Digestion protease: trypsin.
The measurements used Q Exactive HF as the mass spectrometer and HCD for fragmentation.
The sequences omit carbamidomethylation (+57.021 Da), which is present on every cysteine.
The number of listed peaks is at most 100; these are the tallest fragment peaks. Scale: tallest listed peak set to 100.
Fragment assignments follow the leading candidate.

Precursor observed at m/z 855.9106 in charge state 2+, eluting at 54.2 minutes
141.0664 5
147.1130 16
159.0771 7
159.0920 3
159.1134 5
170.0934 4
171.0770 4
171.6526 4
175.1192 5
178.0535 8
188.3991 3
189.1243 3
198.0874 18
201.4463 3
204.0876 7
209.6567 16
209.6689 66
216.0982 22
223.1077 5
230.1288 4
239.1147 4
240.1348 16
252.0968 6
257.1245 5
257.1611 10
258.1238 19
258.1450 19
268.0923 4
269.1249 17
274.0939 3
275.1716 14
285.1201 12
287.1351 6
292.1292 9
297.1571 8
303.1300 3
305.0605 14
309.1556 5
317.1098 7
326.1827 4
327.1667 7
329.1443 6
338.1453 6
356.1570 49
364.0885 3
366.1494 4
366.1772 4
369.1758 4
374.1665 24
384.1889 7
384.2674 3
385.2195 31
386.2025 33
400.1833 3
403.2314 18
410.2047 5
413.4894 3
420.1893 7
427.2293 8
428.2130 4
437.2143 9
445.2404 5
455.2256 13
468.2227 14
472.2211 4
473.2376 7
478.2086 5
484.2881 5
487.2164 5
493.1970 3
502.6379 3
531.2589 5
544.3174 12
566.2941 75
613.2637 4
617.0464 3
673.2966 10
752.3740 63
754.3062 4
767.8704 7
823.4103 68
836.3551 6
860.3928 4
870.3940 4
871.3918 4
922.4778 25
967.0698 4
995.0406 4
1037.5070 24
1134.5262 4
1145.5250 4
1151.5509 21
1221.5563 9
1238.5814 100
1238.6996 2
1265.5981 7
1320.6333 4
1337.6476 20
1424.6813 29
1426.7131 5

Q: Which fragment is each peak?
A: 147.1130 = y1, 275.1716 = y2, 403.2314 = y3, 566.2941 = y4, 752.3740 = y5, 823.4103 = y6, 922.4778 = y7, 1037.5070 = y8, 1151.5509 = y9, 1238.5814 = y10, 1337.6476 = y11, 1424.6813 = y12, 159.0771 = b2, 287.1351 = b3, 374.1665 = b4, 473.2376 = b5, 1145.5250 = b11, 257.1611 = y2-18, 258.1450 = y2-17, 385.2195 = y3-18, 386.2025 = y3-17, 1134.5262 = y9-17, 1221.5563 = y10-17, 1320.6333 = y11-17, 767.8704 = y13-18^2, 141.0664 = b2-18, 269.1249 = b3-18, 356.1570 = b4-18, 455.2256 = b5-18, 870.3940 = b9-18, 445.2404 = a5, 198.0874 = int(SQ-18), 216.0982 = int(SQ), 230.1288 = int(AW-28), 257.1245 = int(QQ), 258.1238 = int(AW), 285.1201 = int(SQS-18), 292.1292 = int(YQ), 303.1300 = int(SQS), 317.1098 = int(SND), 329.1443 = int(NDV), 400.1833 = int(NDVA), 420.1893 = int(YQQ), 472.2211 = int(DVAW), 478.2086 = int(WYQ), 159.0920 = W immonium, 871.3918 = b9-18 13C

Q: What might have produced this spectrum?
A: ASQSVSNDVAWYQQK - 99%

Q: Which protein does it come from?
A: Immunoglobulin kappa variable 6-32 (Igkv6-32, A0A140T8N9), residues 45 to 59 (other genes whose proteins hold it: 1).